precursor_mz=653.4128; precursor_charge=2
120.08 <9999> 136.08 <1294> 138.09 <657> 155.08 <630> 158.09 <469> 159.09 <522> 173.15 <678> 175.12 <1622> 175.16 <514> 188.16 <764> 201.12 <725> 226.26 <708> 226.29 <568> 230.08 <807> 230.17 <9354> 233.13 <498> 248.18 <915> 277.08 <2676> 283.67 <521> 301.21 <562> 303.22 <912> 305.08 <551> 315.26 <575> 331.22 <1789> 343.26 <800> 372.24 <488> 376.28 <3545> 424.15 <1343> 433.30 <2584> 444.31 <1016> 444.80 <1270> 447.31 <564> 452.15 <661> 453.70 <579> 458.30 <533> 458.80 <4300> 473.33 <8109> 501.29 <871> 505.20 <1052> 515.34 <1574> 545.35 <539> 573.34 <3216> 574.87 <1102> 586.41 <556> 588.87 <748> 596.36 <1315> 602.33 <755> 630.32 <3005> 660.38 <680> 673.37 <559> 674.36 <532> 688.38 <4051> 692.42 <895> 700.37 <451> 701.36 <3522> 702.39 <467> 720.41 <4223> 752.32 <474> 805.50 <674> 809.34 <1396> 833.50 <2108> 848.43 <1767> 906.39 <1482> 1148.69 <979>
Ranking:
  (tmt)-TLEFIPK(tmt)	99%
PTMs: a TMT 6/10/11-plex tag on the N-terminus and a TMT 6/10/11-plex tag on K7; Monoisotopic mass: 1304.8110 Da; Precursor mass error: +0.1 ppm; Bonds covered: 6 of 6; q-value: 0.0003; Taxon: Homo sapiens; Precursor neutral mass: 1304.811 Da; Stretches of unproven order: none
Peaks accounted for: [(376.28, "y1"), (473.33, "y2"), (586.41, "y3"), (331.22, "b1"), (444.31, "b2"), (573.34, "b3"), (720.41, "b4"), (833.50, "b5"), (303.22, "a1"), (545.35, "a3"), (692.42, "a4"), (805.50, "a5"), (120.08, "imm(F)"), (230.17, "tag ion")]

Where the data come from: The sample under study is from Homo sapiens. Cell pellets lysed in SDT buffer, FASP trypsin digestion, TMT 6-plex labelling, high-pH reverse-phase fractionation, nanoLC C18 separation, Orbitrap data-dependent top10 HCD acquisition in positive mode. Conditions of this sample: strain: SaOS-2; material: osteosarcoma cells; tmt mix: MST4 overexpression and empty vector control, three replicates each. Digestion of the proteins employed trypsin. Fragmentation by HCD; spectra measured on Orbitrap Fusion.